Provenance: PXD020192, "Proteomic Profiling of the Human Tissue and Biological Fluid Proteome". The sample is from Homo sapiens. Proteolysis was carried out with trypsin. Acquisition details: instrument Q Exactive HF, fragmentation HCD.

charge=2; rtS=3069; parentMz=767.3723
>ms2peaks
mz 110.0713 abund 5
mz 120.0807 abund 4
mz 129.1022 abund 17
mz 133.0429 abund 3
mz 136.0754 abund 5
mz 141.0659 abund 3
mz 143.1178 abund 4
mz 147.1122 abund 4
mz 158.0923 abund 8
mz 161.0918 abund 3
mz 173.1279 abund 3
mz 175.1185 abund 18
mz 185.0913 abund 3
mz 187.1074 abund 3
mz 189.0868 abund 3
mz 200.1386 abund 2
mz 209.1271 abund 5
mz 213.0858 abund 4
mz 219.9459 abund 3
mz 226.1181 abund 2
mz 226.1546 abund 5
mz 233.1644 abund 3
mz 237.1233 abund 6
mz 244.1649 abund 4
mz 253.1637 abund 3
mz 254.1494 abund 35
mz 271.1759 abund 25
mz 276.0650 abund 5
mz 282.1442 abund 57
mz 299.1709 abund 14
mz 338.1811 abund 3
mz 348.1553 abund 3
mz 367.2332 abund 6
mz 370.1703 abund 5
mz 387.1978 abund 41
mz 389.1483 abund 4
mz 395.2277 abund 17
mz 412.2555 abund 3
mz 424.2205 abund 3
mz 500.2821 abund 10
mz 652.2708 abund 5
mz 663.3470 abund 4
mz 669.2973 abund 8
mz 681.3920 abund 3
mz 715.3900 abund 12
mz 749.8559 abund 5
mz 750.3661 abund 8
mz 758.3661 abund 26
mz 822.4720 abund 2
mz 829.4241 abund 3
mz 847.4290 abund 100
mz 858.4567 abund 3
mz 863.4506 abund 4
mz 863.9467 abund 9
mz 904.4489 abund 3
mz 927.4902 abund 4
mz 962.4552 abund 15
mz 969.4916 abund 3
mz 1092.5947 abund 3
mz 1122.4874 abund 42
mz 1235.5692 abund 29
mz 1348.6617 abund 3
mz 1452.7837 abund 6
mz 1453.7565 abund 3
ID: (cam)-QLIC(cam)DPSYIPDR (prob. 75%)
Precursor neutral mass: 1532.730 Da
Interpreted peaks: imm. C(cam) 133.0429 | imm. Y 136.0754 | a1 158.0923 | y1 175.1185 | int. PS 185.0913 | int. DP 213.0858 | a2 271.1759 | int. C(cam)D 276.0650 | b2-NH3 282.1442 | b2 299.1709 | int. PSY 348.1553 | y3-NH3 370.1703 | y3 387.1978 | int. IC(cam)D 389.1483 | b3-NH3 395.2277 | b3 412.2555 | y7 2+ 424.2205 | y4 500.2821 | y5 663.3470 | b5-H2O 669.2973 | parent-H2O 2+ 758.3661 | y7-H2O 829.4241 | y7 847.4290 | y8 962.4552 | y9 1122.4874 | y10 1235.5692 | y11 1348.6617